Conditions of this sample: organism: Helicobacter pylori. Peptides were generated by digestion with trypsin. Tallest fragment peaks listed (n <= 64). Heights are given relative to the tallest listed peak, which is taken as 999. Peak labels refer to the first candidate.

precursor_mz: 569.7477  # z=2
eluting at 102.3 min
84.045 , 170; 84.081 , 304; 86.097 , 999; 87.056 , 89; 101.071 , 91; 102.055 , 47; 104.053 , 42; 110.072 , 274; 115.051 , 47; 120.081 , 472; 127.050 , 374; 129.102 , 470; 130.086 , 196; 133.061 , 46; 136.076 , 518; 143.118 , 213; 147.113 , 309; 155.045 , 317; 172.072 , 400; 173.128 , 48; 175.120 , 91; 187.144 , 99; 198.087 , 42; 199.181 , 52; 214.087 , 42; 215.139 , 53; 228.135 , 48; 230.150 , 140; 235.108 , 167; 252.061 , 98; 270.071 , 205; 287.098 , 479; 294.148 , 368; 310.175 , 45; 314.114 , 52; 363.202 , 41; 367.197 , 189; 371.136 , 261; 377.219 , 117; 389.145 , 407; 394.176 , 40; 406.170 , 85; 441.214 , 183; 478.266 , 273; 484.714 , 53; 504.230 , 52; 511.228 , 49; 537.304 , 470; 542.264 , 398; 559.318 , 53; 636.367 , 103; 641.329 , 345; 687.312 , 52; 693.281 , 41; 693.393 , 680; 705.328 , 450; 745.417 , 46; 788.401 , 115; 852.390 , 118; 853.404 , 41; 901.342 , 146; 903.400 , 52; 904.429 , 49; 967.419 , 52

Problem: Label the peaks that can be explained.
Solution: {"Imm-Y": 136.076, "b3": 287.098, "Imm-F": 120.081, "y1-H2O": 129.102, "y5": 705.328, "y4": 542.264, "y2": 294.148, "y5-CH4SO": 641.329, "b2-H2O": 155.045, "y1": 147.113, "Imm-K-NH3": 84.081, "y4-CH4SO": 478.266, "b3-NH3": 270.071, "y1-NH3": 130.086, "y3": 441.214, "y2-CH4SO": 230.150, "y6": 852.390, "y3-CH4SO": 377.219, "y6-CH4SO": 788.401, "Imm-N": 87.056, "y5-H2O": 687.312, "Imm-M": 104.053}

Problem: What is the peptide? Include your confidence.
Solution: GDNFYTFM[+15.9949]K (prob. 0.85) or GNDFYTFM[+15.9949]K (prob. 0.15)

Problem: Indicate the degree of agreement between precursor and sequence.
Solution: The error is +0.7 ppm, given a calculated m/z of 569.7473.

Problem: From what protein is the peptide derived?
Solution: Low conductance mechanosensitive channel YnaI (ynaI, A0A2R4LCB7, Helicobacter pylori), residues 107 to 115; number of other genes with the same peptide: 8.

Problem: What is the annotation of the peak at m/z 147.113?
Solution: The annotation at m/z 147.113 is y1, which stands for the last residue (K), charge 1+.

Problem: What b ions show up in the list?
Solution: b3.